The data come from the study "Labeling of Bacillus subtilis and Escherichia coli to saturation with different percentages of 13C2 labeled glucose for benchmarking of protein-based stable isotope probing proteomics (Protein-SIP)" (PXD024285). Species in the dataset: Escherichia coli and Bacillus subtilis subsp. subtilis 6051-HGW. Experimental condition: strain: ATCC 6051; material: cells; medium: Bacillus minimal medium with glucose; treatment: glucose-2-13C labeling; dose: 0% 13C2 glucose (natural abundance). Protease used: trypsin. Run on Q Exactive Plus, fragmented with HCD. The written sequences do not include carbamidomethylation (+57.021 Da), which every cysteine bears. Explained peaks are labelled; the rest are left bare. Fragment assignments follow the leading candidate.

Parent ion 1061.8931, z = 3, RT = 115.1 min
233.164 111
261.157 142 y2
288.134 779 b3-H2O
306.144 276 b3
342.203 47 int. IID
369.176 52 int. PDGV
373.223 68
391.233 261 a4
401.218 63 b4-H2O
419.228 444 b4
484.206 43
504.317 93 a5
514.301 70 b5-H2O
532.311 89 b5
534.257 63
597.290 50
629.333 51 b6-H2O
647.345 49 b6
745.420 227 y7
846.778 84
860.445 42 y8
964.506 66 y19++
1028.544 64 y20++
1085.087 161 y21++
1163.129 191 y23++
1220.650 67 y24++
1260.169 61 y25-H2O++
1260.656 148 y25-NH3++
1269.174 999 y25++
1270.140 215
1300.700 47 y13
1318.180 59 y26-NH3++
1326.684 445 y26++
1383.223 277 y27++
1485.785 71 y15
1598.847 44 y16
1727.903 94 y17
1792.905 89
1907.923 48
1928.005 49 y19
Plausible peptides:
  GTFIIDPDGVIQTVEINAGGIGRDASNLVNK (confidence 0.99)
PTMs: none | Formula: C138H227N39O47 | Precursor mass error: +0.1 ppm | Matched intensity: 88% | Bond coverage: 16 of 30 | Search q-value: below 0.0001 | Protein match: Alkyl hydroperoxide reductase C (ahpC, P80239)